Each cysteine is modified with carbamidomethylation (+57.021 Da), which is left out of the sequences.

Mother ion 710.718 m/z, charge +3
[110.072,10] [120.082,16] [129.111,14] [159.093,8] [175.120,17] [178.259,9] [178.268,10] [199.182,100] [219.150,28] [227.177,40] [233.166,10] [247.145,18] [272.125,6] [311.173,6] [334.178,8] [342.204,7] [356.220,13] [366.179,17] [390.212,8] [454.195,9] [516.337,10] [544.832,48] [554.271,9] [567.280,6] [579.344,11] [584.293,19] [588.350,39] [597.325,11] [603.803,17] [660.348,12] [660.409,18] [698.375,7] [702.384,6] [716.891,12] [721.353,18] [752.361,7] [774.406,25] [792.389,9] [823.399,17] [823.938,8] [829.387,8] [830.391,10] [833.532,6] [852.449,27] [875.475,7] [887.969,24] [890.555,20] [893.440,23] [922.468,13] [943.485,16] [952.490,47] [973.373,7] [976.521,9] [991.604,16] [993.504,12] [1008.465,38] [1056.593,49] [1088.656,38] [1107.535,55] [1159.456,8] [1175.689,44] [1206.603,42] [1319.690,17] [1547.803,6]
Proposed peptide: LIEAGVDLLVVDTAHGHSQR [99%]
Modifications: none; Formula: C92H152N28O30; Backbone bonds with an ion: 16 of 19; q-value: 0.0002; Protein: Inosine-5'-monophosphate dehydrogenase (guaB, Q2KC31); Location: 241-260; Species: Rhizobium etli
Interpreted peaks: 110.072 is immonium H | 175.120 is y1 | 199.182 is a2 | 227.177 is b2 | 272.125 is int. GVD | 342.204 is int. DLL | 356.220 is b3 | 390.212 is y3 | 554.271 is y10(2+) | 584.293 is y5 | 603.803 is y11(2+) | 660.348 is y12(2+) | 698.375 is b7 | 716.891 is y13(2+) | 721.353 is y6 | 774.406 is y14(2+) | 792.389 is y7 | 823.938 is y15(2+) | 852.449 is y16(2+) | 887.969 is y17(2+) | 893.440 is y8 | 943.485 is y18-H2O(2+) | 952.490 is y18(2+) | 1008.465 is y9 | 1107.535 is y10 | 1206.603 is y11 | 1319.690 is y12 | 1547.803 is y14

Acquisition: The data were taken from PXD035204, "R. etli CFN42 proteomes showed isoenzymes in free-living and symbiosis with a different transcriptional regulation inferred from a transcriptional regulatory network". The sample derives from Rhizobium etli CFN 42. Proteins were digested with trypsin. Spectra were acquired by HCD fragmentation; the instrument was LTQ.